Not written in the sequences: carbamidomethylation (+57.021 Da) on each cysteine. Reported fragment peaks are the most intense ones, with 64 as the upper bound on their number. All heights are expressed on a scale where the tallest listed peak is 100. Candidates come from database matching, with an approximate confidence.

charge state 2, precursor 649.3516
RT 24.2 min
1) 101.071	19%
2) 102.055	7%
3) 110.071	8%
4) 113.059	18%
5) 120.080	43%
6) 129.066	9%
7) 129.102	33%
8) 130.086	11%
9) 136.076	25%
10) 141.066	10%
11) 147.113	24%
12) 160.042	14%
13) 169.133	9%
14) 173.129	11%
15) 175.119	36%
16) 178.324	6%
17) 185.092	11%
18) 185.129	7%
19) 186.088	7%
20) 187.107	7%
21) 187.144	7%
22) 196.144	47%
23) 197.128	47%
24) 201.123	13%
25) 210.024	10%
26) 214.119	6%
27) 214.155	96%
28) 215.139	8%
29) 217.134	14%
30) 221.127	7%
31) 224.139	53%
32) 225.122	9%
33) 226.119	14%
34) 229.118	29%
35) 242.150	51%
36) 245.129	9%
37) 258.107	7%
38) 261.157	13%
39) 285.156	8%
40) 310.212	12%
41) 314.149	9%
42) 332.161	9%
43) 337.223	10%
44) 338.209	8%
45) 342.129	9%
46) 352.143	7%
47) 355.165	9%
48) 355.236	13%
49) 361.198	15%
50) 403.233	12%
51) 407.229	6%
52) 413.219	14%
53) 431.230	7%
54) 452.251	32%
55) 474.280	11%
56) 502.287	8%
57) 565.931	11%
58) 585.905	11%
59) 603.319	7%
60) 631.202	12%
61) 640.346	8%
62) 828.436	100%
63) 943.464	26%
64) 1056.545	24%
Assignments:
ion	m/z
y1 +R	175.119
y2 +W	361.198
y3 +L	474.280
y4 +E	603.319
y6 +PQ	828.436
y7 +D	943.464
y8 +I	1056.545
b2 +QL	242.150
b3 +I	355.236
b2-18	224.139
b2-17	225.122
b3-18	337.223
b3-17	338.209
b4-18	452.251
a1	101.071
a2	214.155
p-18^2	640.346
int ID-28	201.123
int PQ	226.119
int ID	229.118
int QE	258.107
Imm-E	102.055
Suggested sequence: QLIDPQELWR
Reliability: 0.99
Mods: none; Chemical formula: C59H92N16O17; Calculated mass: 1296.6826 Da; Precursor mass error: +4.6 ppm; Matched intensity: 51%; Bond coverage: 7 of 9; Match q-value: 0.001; Residues whose order the peaks leave open: Q1-L2, P5-Q6

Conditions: Organism: Xenopus laevis. Digestion of the proteins employed trypsin. The instrument used was Orbitrap Fusion Lumos.